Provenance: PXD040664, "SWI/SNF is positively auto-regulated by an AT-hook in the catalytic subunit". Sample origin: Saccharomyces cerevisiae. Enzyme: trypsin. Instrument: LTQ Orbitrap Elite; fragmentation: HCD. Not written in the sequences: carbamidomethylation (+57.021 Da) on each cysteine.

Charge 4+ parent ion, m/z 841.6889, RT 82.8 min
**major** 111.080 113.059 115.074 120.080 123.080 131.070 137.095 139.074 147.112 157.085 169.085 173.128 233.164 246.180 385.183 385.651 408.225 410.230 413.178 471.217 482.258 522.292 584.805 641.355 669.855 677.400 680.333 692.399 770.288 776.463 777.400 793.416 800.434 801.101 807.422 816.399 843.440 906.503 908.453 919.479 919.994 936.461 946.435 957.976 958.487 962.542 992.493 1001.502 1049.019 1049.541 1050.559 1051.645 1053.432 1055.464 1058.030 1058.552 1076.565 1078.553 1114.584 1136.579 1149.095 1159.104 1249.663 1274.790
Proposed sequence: GKEEHVLIFDLGGGTFDVSLLSIEDGIFEVK
Probability: 0.99
PTMs: none | Molecular formula: C154H239N35O49 | Theoretical neutral mass: 3362.7286 Da | Bonds covered: 19 of 30 | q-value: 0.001
Identified fragments:
m/z 120.08: imm F
m/z 147.11: y1
m/z 246.18: y2
m/z 522.29: y4
m/z 584.81: b10 2+
m/z 641.36: b11 2+
m/z 669.86: b12 2+
m/z 680.33: b6
m/z 692.40: y6
m/z 777.40: b15 2+
m/z 793.42: b7
m/z 807.42: y7
m/z 906.50: b8
m/z 908.45: b17 2+
m/z 936.46: y8
m/z 957.98: b18 2+
m/z 992.49: b19-H2O 2+
m/z 1001.50: b19 2+
m/z 1049.02: b20-H2O 2+
m/z 1049.54: y9
m/z 1058.03: b20 2+
m/z 1114.58: b21 2+
m/z 1136.58: y10
m/z 1149.10: b22-H2O 2+
m/z 1249.66: y11